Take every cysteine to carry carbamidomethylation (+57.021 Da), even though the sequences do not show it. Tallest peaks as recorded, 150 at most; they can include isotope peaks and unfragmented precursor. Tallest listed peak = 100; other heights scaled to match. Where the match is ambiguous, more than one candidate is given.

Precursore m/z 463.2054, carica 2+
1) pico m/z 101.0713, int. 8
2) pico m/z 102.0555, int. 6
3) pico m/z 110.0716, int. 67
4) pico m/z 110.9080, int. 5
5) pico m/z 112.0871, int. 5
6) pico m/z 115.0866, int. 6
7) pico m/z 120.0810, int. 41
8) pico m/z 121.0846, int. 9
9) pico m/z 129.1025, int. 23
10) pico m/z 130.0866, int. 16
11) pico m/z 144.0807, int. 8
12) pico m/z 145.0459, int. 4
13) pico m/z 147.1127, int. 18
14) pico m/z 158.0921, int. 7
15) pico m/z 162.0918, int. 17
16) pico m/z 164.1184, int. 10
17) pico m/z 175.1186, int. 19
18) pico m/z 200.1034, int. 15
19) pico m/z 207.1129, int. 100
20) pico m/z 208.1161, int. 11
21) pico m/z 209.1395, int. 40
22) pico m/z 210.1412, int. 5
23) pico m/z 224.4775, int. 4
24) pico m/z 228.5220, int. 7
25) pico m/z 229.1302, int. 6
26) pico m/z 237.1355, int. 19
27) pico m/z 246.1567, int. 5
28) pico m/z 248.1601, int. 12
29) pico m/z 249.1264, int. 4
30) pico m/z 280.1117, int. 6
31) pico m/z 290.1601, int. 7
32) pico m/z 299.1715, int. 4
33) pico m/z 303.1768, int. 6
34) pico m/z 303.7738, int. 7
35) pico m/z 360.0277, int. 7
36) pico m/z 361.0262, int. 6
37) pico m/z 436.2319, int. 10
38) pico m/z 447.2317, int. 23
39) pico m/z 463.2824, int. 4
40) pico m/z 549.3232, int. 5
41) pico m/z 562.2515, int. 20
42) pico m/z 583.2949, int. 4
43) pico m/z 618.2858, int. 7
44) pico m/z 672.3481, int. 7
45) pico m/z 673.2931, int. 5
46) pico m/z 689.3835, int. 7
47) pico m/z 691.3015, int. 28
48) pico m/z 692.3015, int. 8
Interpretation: SFEDSNAR
Confidence: secure
Modifications: none; Chemical formula: C37H56N12O16; Mass error: +2.7 ppm; Matched intensity: 41%; Cleavages seen: 4 of 7; Source protein: Neither inactivation nor afterpotential protein C (ninaC, P10676); Location: 1468-1475; Species: Drosophila melanogaster
Identified fragments: 102.0555 [Imm-E]; 112.0871 [Imm-R-NH3]; 120.0810 [Imm-F]; 121.0846 [Imm-F+i]; 158.0921 [y_1-NH3]; 175.1186 [y_1]; 207.1129 [a_2]; 208.1161 [a_2+i]; 229.1302 [y_2-NH3]; 246.1567 [y_2]; 447.2317 [y_4]; 673.2931 [y_6-H2O]; 691.3015 [y_6]; 692.3015 [y_6+i]

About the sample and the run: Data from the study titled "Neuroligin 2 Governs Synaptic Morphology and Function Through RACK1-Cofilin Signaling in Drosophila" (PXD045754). Organism(s): Drosophila melanogaster. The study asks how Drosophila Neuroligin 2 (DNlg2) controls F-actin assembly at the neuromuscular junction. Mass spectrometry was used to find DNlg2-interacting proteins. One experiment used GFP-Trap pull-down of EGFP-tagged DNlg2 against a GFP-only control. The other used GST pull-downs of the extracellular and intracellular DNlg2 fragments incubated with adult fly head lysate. Sample details: extract: affinity pull-down. Peptides were produced with trypsin as the protease. For these measurements the instrument was Q Exactive and fragmentation was done by HCD.